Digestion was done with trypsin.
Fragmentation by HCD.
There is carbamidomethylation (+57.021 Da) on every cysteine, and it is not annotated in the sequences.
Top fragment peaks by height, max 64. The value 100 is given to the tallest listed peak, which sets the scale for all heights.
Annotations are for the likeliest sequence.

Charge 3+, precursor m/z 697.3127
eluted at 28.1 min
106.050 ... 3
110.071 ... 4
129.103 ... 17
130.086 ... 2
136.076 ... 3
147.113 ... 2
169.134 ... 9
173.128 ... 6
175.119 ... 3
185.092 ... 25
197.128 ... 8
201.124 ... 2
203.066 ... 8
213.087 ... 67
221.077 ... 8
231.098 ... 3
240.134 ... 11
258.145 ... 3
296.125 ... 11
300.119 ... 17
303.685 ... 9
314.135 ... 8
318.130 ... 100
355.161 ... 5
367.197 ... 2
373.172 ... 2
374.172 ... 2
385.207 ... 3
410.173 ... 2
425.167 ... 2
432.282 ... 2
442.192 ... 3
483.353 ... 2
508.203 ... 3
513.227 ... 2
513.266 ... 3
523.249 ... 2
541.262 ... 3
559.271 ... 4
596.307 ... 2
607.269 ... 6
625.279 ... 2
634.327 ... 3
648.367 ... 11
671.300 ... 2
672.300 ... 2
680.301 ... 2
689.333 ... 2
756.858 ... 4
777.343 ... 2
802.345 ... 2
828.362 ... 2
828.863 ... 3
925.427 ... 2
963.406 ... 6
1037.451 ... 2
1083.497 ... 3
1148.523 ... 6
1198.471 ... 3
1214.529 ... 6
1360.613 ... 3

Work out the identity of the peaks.
106.050,y1 +S
221.077,y2 +D
318.130,y3 +P
258.145,b2 +EK
373.172,b3 +D
559.271,b5 +SV
777.343,b7 +MS
963.406,b9 +AN[+0.9840]
1148.523,b11 +GK
1360.613,b13 +PD
203.066,y2-18
300.119,y3-18
240.134,b2-18
355.161,b3-18
442.192,b4-18
541.262,b5-18
672.300,b6-18
828.362,b16-18^2+
828.863,b16-17^2+
169.134,internal VP-28
173.128,internal TV-28
185.092,internal PD-28
197.128,internal VP
201.124,internal TV
213.087,internal PD
296.125,internal PDT-18
314.135,internal PDT
425.167,internal PDPD
625.279,internal PDPDTV

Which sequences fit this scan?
{"EKDSVMSAN[+0.9840]GKPDPDTVPDS": "confident, 98%"}

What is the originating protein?
Large ribosomal subunit protein uL10m (MRPL10, Q7Z7H8, Homo sapiens), residues 242 to 261.